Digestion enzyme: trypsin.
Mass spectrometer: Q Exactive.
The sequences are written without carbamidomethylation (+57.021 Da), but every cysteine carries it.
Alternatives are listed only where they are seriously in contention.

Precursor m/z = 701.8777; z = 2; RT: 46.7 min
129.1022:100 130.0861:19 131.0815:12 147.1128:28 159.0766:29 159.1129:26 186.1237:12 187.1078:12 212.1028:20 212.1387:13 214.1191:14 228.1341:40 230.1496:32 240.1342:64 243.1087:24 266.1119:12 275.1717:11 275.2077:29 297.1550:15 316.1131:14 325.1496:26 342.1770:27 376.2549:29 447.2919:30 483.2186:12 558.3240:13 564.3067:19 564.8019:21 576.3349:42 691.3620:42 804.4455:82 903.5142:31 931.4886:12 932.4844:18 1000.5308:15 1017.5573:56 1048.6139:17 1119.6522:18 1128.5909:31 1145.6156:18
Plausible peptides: {"ASVQNVLDEATKK": 0.99}
Formula: C59H103N17O22
Monoisotopic mass: 1401.7464 Da
Precursor mass error: -3.9 ppm
Matched intensity: 85%
Residues the ladder does not order: A1-S2
Explained peaks: y1-18 = 129.1022; y1-17 = 130.0861; a2 = 131.0815; y1 = 147.1128; b2 = 159.0766; int(SV-28) = 159.1129; int(NV-28) = 186.1237; int(SV) = 187.1078; int(NV) = 214.1191; int(VQ) = 228.1341; a3 = 230.1496; b3-18 = 240.1342; int(QN) = 243.1087; y2 = 275.2077; int(DEA) = 316.1131; int(VQN) = 342.1770; y3 = 376.2549; y4 = 447.2919; b5-17 = 483.2186; y5-18 = 558.3240; y10-18^2+ = 564.3067; y10-17^2+ = 564.8019; y5 = 576.3349; y6 = 691.3620; y7 = 804.4455; y8 = 903.5142; y9-17 = 1000.5308; y9 = 1017.5573; y10-17 = 1128.5909; y10 = 1145.6156